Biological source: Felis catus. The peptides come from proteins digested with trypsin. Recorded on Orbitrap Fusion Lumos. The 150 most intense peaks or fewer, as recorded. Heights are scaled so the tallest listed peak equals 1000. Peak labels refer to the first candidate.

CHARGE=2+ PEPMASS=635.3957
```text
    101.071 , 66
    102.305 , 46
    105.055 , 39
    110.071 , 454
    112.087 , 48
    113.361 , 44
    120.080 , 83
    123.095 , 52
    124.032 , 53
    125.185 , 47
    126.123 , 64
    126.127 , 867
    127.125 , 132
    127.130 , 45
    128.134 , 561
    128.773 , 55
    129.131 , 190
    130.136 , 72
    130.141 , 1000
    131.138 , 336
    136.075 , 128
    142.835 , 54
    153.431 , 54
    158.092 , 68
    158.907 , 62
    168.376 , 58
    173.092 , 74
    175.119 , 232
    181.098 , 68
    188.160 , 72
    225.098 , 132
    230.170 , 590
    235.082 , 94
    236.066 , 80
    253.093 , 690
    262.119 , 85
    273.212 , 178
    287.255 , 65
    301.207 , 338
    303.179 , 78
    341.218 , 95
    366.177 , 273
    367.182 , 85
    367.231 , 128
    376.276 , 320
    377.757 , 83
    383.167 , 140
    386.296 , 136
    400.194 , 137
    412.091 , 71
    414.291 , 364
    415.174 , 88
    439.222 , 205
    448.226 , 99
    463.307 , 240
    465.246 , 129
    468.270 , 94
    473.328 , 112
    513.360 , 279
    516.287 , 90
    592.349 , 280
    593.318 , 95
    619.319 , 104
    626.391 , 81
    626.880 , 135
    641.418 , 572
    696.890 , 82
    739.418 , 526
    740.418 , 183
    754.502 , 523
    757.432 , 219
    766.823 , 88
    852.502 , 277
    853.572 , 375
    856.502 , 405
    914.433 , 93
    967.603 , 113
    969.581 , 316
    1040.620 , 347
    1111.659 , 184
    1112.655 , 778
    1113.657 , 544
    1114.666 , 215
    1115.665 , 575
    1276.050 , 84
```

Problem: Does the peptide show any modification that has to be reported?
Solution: Yes (a TMT 6/10/11-plex tag on the N-terminus).

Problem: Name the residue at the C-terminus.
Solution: Arginine, R.

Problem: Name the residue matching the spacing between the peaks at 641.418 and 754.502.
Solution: Taking the difference yields 113.084, in agreement with leucine or isoleucine (L/I), residue mass 113.084.

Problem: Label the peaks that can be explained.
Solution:
175.119  y1 +R
303.179  y2 +Q
516.287  y4 +VN
757.432  y6 +QL
856.502  y7 +V
969.581  y8 +I
301.207  b1 +(tmt)-A
414.291  b2 +I
513.360  b3 +V
641.418  b4 +Q
754.502  b5 +L
853.572  b6 +V
967.603  b7 +N
158.092  y1-NH3
400.194  y3-NH3
273.212  a1
386.296  a2
626.391  parent-H2O 2+
626.880  parent-NH3 2+
341.218  internal IVQ
101.071  imm Q
112.087  imm R-NH3
230.170  cleaved tag
126.123  tag reporter
126.127  tag reporter
127.125  tag reporter
127.130  tag reporter
128.134  tag reporter
129.131  tag reporter
130.136  tag reporter
130.141  tag reporter
131.138  tag reporter

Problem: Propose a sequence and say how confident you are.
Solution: (tmt)-AIVQLVNQR
Confidence: confident, 99%
Could also be: none close

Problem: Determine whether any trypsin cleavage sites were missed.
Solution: No missed cleavages.